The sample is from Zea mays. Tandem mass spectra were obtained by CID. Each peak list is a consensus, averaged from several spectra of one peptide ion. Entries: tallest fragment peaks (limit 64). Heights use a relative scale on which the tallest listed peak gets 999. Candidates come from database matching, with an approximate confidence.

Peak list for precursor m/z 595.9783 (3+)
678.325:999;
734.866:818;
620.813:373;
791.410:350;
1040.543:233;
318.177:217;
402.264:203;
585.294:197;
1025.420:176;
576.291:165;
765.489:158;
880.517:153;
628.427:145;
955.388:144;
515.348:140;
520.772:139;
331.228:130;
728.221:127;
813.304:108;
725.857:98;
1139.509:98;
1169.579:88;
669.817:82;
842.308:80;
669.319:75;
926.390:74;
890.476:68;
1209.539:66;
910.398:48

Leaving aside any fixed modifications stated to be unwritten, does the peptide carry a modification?
Yes, it is modified: carbamidomethylation on C8.

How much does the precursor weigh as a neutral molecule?
Mass (neutral) 1784.913 Da, computed as (m/z − 1.00728) × 3.

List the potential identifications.
GFLLDAEC(cam)DHLIALAK
Posterior probability: 0.99
Lower-ranked matches: nothing close

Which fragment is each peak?
y3 = 331.228, y4 = 402.264, y5 = 515.348, y6 = 628.427, y7 = 765.489, y8 = 880.517, y9 = 1040.543, y9^2 = 520.772, y10 = 1169.579, y10^2 = 585.294, y11^2 = 620.813, y12^2 = 678.325, y13^2 = 734.866, y14^2 = 791.410, b3 = 318.177, y10-H2O^2 = 576.291, y12-H2O^2 = 669.319, y12-NH3^2 = 669.817, y13-H2O^2 = 725.857

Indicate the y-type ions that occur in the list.
y3, y4, y5, y6, y7, y8, y9, y10, y11, y12, y13 and y14.